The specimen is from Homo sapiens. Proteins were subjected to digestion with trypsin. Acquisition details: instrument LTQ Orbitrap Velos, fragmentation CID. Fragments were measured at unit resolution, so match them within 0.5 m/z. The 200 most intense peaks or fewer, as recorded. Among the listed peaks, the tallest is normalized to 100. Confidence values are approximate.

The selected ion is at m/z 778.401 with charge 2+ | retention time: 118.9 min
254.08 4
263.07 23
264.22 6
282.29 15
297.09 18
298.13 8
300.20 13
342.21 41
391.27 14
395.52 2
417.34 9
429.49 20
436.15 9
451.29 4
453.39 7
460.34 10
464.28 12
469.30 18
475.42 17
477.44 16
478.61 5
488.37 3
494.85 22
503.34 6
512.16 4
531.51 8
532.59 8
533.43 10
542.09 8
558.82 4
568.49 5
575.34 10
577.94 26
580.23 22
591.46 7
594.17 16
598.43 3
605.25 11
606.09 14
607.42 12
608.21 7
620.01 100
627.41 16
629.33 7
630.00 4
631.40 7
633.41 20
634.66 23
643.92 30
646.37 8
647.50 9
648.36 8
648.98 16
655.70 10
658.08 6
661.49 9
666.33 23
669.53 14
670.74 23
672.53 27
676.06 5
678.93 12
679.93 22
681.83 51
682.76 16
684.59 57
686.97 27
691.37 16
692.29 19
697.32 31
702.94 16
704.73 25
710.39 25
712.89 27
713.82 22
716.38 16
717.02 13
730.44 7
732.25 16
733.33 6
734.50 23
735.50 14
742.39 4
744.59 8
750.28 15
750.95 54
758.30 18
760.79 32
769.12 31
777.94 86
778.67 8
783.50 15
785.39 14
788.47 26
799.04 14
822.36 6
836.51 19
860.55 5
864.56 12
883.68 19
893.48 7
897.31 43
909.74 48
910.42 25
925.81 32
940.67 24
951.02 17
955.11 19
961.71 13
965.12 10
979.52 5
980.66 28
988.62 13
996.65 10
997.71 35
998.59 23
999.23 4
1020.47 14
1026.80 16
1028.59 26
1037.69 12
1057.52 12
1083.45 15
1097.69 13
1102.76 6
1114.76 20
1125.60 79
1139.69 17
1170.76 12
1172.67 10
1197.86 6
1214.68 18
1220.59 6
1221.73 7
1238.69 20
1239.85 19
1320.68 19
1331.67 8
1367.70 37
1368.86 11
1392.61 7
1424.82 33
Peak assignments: 647.50 = y6 | 760.79 = y7 | 988.62 = y9 | 1214.68 = y11 | 1424.82 = y13 | 342.21 = b3 | 568.49 = b5 | 909.74 = b8 | 996.65 = b9 | 1125.60 = b10 | 1238.69 = b11 | 1367.70 = b12 | 300.20 = y3-H2O | 629.33 = y6-H2O | 742.39 = y7-H2O | 1220.59 = b11-H2O | 769.12 = p-H2O^2 | 1239.85 = b11+i | 1368.86 = b12+i
Peptide: MPIPELDLSELEGL
How sure: 98%
Mods: none
Theoretical neutral mass: 1554.7851 Da
Explained intensity: 17%
Cleavages seen: 9 of 13
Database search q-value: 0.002
Protein match: Protein AF1q (MLLT11, Q13015)
Taxon: Homo sapiens
Observed mass: 1554.787 Da
Cleavage: one end was not made by the enzyme